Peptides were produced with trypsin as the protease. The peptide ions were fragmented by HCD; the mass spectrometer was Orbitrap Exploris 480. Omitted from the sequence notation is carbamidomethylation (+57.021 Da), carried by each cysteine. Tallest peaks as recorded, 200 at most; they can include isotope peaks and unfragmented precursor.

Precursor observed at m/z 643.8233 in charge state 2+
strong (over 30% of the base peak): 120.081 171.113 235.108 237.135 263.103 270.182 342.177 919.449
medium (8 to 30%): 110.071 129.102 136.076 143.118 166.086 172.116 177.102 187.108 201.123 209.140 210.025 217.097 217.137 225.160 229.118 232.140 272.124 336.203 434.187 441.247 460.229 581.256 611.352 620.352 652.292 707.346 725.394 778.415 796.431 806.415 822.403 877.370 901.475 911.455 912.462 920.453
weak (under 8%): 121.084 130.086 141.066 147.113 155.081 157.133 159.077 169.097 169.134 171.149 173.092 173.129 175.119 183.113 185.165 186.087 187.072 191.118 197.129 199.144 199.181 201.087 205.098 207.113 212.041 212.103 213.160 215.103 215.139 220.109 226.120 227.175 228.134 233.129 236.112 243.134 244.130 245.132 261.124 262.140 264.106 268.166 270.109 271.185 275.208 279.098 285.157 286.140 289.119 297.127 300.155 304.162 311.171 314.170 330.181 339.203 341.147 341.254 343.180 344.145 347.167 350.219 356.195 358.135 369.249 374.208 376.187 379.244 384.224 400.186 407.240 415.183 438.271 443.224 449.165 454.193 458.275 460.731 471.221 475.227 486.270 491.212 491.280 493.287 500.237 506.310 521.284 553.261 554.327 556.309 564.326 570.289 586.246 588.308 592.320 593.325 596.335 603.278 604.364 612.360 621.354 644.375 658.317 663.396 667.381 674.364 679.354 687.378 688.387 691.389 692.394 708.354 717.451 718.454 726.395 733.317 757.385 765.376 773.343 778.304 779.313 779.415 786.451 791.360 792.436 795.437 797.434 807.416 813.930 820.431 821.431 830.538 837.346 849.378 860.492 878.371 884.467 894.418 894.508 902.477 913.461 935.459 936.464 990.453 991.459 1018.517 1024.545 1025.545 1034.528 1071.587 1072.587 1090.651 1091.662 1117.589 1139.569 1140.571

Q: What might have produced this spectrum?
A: FDIDANGIVHVS
P(correct): 0.99

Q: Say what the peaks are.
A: {"110.071": "Imm-H", "120.081": "Imm-F", "121.084": "Imm-F M+1", "187.108": "y2-H2O", "235.108": "a2", "236.112": "a2 M+1", "263.103": "b2", "264.106": "b2 M+1", "270.182": "internal-GIV", "271.185": "internal-GIV M+1", "285.157": "internal-NGI", "300.155": "internal-IDA", "336.203": "internal-VHV", "342.177": "y3", "343.180": "y3 M+1", "344.145": "internal-DID", "350.219": "internal-IVH", "356.195": "internal-ANGI", "358.135": "internal-DANG", "376.187": "b3", "384.224": "internal-NGIV", "407.240": "internal-GIVH", "415.183": "internal-DIDA", "441.247": "y4", "491.212": "b4", "554.327": "y5", "570.289": "y11++", "611.352": "y6", "612.360": "y6 M+1", "725.394": "y7", "726.395": "y7 M+1", "733.317": "b7", "778.415": "y8-H2O", "779.415": "y8-H2O M+1", "796.431": "y8", "797.434": "y8 M+1", "911.455": "y9", "912.462": "y9 M+1", "913.461": "y9 M+2", "1024.545": "y10", "1025.545": "y10 M+1", "1139.569": "y11", "1140.571": "y11 M+1"}

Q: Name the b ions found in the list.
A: b2, b3, b4 and b7.